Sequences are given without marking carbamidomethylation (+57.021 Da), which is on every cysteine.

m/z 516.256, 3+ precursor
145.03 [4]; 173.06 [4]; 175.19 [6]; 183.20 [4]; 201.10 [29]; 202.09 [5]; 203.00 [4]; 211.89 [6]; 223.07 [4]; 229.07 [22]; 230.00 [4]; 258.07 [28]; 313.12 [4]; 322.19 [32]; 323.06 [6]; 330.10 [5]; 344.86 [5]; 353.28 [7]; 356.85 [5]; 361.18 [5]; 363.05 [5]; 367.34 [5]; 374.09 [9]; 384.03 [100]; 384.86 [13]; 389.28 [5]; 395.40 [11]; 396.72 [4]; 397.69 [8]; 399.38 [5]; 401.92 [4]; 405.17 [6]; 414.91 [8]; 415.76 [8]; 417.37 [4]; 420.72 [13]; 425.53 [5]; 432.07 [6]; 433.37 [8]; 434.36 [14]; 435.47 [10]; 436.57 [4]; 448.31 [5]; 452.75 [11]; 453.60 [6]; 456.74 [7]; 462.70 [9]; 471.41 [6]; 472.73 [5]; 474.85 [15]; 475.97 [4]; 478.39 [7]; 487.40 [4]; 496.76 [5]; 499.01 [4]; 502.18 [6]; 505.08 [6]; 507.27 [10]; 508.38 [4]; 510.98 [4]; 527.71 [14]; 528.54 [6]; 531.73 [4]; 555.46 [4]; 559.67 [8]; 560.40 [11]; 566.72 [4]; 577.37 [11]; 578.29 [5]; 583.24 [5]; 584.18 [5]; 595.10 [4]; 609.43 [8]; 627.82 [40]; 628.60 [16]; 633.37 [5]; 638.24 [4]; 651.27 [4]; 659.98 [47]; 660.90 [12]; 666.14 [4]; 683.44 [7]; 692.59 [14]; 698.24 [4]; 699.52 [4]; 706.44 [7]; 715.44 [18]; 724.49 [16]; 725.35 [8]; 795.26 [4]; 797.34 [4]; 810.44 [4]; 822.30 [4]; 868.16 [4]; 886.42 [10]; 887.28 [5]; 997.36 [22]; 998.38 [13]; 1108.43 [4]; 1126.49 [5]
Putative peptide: VETVVDDRPVDM(ox)R
Match confidence: 99%
PTMs: oxidation on M12
Formula: C63H107N19O24S
Monoisotopic mass: 1545.7457 Da
Share of listed intensity explained: 23%
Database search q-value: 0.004
Protein match: Type II/IV secretion system protein (HMPREF0389_00426, D6GS70)
Position in protein: 250-262
Organism: Filifactor alocis
Measured neutral mass: 1545.746 Da
Order not shown by the fragments: V4-D6, P9-D11
Ions assigned: 175.19 is y1 | 201.10 is a2 | 229.07 is b2 | 322.19 is y2 | 330.10 is b3 | 395.40 is y6^2+ | 452.75 is y7^2+ | 609.43 is y10^2+ | 633.37 is y5 | 659.98 is y11^2+ | 715.44 is y12-H2O^2+ | 724.49 is y12^2+ | 886.42 is y7-H2O or a8

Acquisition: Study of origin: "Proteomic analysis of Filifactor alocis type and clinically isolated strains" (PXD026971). Sample origin: Filifactor alocis. The sample: material: cells; medium: fastidious anaerobe agar; time: 3 days; extract: tryptic digest (PreOmics iST). enzyme=trypsin. Fragmentation: HCD; instrument: Orbitrap Fusion. The fragment scans are low resolution (about ±0.5 m/z).